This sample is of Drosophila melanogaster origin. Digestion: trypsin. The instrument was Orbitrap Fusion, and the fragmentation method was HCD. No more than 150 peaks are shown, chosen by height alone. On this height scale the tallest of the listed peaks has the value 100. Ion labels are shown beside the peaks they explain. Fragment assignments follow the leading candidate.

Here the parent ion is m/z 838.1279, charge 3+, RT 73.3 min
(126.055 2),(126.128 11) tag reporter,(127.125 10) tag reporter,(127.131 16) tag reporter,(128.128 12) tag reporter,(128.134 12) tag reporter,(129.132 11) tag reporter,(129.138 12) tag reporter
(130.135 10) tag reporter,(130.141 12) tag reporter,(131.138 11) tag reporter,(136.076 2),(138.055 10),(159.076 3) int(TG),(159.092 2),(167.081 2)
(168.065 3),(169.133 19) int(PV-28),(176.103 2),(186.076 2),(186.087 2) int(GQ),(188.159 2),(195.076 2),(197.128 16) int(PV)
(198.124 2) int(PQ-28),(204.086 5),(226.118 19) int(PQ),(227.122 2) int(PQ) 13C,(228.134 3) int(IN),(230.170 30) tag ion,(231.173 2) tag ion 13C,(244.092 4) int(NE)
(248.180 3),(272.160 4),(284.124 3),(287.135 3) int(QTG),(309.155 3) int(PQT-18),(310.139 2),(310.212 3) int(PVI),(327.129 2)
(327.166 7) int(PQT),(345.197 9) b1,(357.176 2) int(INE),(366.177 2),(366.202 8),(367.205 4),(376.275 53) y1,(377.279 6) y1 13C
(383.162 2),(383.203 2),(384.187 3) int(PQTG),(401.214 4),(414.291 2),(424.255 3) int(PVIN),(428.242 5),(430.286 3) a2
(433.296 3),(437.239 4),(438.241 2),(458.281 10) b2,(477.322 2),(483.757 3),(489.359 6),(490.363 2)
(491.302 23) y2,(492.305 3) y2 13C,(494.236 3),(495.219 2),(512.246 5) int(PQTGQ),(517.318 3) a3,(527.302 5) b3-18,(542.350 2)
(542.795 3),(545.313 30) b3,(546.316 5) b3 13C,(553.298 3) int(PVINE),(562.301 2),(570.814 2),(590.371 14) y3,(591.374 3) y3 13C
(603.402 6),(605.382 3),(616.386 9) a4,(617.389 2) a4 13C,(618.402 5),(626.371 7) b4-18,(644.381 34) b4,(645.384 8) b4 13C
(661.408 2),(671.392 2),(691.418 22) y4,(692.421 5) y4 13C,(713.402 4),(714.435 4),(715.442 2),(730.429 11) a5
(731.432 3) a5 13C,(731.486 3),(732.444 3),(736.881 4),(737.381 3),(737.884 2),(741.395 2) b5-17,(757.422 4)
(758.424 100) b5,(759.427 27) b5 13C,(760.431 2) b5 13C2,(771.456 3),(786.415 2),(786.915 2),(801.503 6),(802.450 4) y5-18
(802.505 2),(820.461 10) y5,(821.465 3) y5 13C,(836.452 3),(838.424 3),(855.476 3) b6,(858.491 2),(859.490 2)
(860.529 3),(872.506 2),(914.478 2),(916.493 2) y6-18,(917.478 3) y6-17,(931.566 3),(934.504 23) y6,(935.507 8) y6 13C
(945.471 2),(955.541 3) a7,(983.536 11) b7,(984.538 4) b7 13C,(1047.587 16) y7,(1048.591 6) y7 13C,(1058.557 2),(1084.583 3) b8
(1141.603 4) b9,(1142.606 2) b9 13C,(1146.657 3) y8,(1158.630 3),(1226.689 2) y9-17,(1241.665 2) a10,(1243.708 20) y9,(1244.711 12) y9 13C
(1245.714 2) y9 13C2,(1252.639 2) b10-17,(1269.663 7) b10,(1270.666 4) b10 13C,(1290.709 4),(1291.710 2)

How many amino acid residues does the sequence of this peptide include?
Peptide length = 19 residues.

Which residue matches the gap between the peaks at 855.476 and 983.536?
The spacing of 128.060 matches glutamine (Q), whose residue mass is 128.059.

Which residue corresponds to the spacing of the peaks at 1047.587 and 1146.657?
The two peaks differ by 99.070; this matches valine (V), residue mass 99.068.

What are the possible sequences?
1) (tmt)-DLSVNPQTGQPVINETVDK(tmt): 0.99